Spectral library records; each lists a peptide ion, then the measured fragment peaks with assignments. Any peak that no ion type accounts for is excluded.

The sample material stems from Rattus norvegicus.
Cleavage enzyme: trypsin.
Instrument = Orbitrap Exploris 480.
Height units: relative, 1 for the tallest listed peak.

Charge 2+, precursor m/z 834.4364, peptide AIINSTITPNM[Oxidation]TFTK
120.081 0.29 "immonium F"
129.102 0.76 "y1-H2O"
147.113 0.29 "y1"
157.134 0.85 "a2"
185.128 0.76 "b2"
197.128 0.24 "internal-TI-H2O"
200.139 0.13 "internal-IN-CO"
202.082 0.15 "internal-NS"
215.139 0.11 "internal-TI"
228.134 0.50 "internal-IN"
248.161 0.14 "y2"
298.212 0.24 "b3"
315.166 0.14 "internal-INS"
412.255 0.13 "b4"
460.186 0.09 "internal-TPNM[Oxidation]"
496.276 0.09 "y4"
582.325 0.09 "b6-H2O"
790.409 0.65 "y14-NH3++"
854.408 1.00 "y7"
891.459 0.40 "y8-CH4SO"
955.455 0.80 "y8"
1004.542 0.21 "y9-CH4SO"
1068.541 0.31 "y9"
1105.591 0.13 "y10-CH4SO"
1169.590 0.23 "y10"
1192.622 0.15 "y11-CH4SO"
1256.620 0.22 "y11"
1370.673 0.19 "y12"
Certainty: almost certain, 99%

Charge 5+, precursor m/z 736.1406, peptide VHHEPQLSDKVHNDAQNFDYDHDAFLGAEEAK
120.081 0.47 "immonium F"
129.102 1.00 "y1-H2O"
136.076 0.24 "immonium Y"
147.113 0.40 "y1"
209.140 0.21 "a2"
218.150 0.44 "y2"
237.135 0.90 "b2"
242.150 0.16 "internal-LGA"
347.192 0.12 "y3"
374.194 0.23 "b3"
476.235 0.12 "y4"
503.236 0.41 "b4"
604.295 0.65 "y6"
717.376 0.31 "y7"
728.347 0.53 "b6"
841.432 0.13 "b7"
935.486 0.32 "y9"
1050.509 0.29 "y10"
1170.539 0.21 "y11-NH3"
1187.563 0.30 "y11"
1465.658 0.26 "y13"
1580.691 0.21 "y14"
1636.784 0.33 "b14"
1835.885 0.14 "b16"
1841.794 0.25 "y16"
2407.028 0.12 "y21"
3174.431 0.12 "y28"
Certainty: almost certain, 99%

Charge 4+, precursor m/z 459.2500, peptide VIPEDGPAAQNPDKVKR
175.119 0.70 "y1"
185.165 1.00 "a2"
213.160 0.28 "b2"
303.214 0.14 "y2"
342.129 0.15 "internal-PED"
399.151 0.30 "internal-PEDG"
402.282 0.14 "y3"
530.380 0.12 "y4"
541.280 0.21 "y15+++"
567.240 0.19 "internal-PEDGPA"
612.347 0.17 "y11++"
742.457 0.71 "y6"
856.501 0.38 "y7"
967.533 0.20 "y8-NH3"
984.557 0.18 "y8"
1055.597 0.33 "y9"
1126.634 0.21 "y10"
1280.709 0.21 "y12"
1395.735 0.24 "y13"
1524.776 0.15 "y14"
Certainty: almost certain, 99%

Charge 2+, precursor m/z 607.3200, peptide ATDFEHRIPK
120.081 1.00 "immonium F"
129.102 0.84 "y1-H2O"
145.097 0.10 "a2"
147.113 0.31 "y1"
173.092 0.10 "b2"
244.165 0.59 "y2"
288.119 0.14 "b3"
429.201 0.09 "b7++"
463.765 0.14 "y7++"
513.351 0.10 "y4"
521.277 0.09 "y8++"
571.800 0.12 "y9++"
598.311 0.14 "precursor-H2O++"
650.410 0.31 "y5"
779.450 0.17 "y6"
857.400 0.18 "b7"
926.519 0.12 "y7"
1041.546 0.17 "y8"
Certainty: almost certain, 99%

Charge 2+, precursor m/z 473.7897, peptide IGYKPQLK
129.102 1.00 "y1-H2O"
136.076 0.79 "immonium Y"
143.118 0.07 "a2"
147.113 0.34 "y1"
171.113 0.11 "b2"
260.197 0.12 "y2"
339.203 0.09 "internal-PQL"
388.736 0.04 "y6++"
417.248 0.25 "y7++"
485.308 0.53 "y4"
613.404 0.14 "y5"
687.382 0.11 "b6"
776.467 0.08 "y6"
833.490 0.41 "y7"
Certainty: almost certain, 99%